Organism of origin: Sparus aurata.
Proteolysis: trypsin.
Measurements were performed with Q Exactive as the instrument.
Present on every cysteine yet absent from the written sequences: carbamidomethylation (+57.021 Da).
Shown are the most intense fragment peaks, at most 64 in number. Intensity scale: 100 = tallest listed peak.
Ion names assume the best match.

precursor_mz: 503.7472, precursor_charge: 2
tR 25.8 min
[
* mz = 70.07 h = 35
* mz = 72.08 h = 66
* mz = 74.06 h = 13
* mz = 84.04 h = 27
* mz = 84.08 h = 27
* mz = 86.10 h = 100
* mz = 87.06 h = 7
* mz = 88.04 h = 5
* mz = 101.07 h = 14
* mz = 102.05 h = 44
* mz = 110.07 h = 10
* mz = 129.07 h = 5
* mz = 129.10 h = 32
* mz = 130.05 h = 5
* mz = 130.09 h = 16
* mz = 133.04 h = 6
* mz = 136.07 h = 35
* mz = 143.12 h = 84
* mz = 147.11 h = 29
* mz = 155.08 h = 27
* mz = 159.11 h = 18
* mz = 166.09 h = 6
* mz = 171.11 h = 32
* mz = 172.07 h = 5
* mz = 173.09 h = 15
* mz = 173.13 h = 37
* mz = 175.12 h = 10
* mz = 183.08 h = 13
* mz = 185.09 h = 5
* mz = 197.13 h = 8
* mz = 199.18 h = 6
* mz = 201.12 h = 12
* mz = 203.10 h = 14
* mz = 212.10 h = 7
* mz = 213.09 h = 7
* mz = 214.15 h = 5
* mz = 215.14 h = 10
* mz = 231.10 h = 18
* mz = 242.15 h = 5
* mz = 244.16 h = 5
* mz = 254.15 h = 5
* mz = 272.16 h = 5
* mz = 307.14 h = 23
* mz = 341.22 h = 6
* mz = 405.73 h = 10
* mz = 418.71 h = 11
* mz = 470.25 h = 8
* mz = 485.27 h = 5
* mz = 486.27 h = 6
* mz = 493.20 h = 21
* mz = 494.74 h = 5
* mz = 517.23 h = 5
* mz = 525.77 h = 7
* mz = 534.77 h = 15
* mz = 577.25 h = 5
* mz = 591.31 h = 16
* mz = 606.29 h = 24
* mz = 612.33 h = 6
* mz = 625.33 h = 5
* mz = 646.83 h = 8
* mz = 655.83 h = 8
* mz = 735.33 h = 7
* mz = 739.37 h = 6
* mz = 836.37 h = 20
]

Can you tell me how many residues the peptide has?
The peptide has 9 residues.

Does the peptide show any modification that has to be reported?
None.

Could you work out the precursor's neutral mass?
Computed: 1005.480 Da. Method: (m/z − 1.00728) × 2.

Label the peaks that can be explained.
y1 147.11, y2 307.14, y4 493.20, y5 606.29, y6 735.33, y7 836.37, b2 171.11, b3 272.16, y1-H2O 129.10, y1-NH3 130.09, b3-H2O 254.15, a2 143.12, a3 244.16, precursor-H2O++ 494.74, internal VT-CO 173.13, internal VT 201.12, internal TE-CO 203.10, internal TE-H2O 213.09, internal TE 231.10, imm(V) 72.08, imm(T) 74.06, imm(E-H2O) 84.04, imm(K-NH3) 84.08, imm(L/I) 86.10, imm(E) 102.05, imm(C(cam)) 133.04

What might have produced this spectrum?
1. AVTELGECK: very strong

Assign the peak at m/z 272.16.
The peak at m/z 272.16 is b3: the first 3 residues (AVT), charge 1+.

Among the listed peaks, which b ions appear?
b2 and b3.

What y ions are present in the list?
y1, y2, y4, y5, y6 and y7.